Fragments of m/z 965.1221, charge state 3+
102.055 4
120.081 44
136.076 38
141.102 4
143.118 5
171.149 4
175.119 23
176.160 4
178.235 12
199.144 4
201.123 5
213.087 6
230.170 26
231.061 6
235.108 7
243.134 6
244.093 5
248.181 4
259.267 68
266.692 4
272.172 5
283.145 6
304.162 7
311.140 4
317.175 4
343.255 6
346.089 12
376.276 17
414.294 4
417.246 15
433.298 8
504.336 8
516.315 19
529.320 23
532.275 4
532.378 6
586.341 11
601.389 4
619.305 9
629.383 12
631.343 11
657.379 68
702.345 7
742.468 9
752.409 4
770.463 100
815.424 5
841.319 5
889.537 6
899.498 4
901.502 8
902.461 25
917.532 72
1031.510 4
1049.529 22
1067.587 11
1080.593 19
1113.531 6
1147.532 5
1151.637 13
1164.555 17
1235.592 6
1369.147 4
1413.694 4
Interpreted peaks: {"102.06": "imm. E", "120.08": "imm. F", "136.08": "imm. Y", "175.12": "y1", "201.12": "int SL", "230.17": "whole tag", "231.06": "int DD", "235.11": "int YA", "243.13": "int LE", "244.09": "int ADG", "283.15": "int FY-CO", "304.16": "y2", "311.14": "int FY", "343.26": "b1", "346.09": "int DDD", "414.29": "b2", "417.25": "y3", "529.32": "b3", "532.28": "y4", "586.34": "b4", "619.31": "y5", "629.38": "a5", "657.38": "b5", "702.35": "y6-CH4SO", "742.47": "a6", "770.46": "b6", "815.42": "y7-CH4SO", "889.54": "a7", "902.46": "y8-CH4SO", "917.53": "b7", "1049.53": "y9-CH4SO", "1080.59": "b8", "1113.53": "y9", "1151.64": "b9"}
Suggested sequence: (+229.16)-LADGAIFYAVDDDANFSLM(+15.99)SDLER (prob. 0.90)
Mods: a TMT 6/10/11-plex tag on the N-terminus and oxidation on M19 | Theoretical neutral mass: 2892.3690 Da | Explained intensity: 70% | Bond coverage: 15 of 23 | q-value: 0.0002 | Organism: Bacillus subtilis | Order not shown by the fragments: V10-N15, F16-M19

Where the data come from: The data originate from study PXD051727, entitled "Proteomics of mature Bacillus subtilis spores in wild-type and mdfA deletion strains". Taxonomy: Bacillus subtilis PY79. Sample details: strain: PY79; material: mature spores; extract: high pH reversed-phase peptide fraction; fraction: 1. Proteins were digested with trypsin. MS used: Orbitrap Fusion.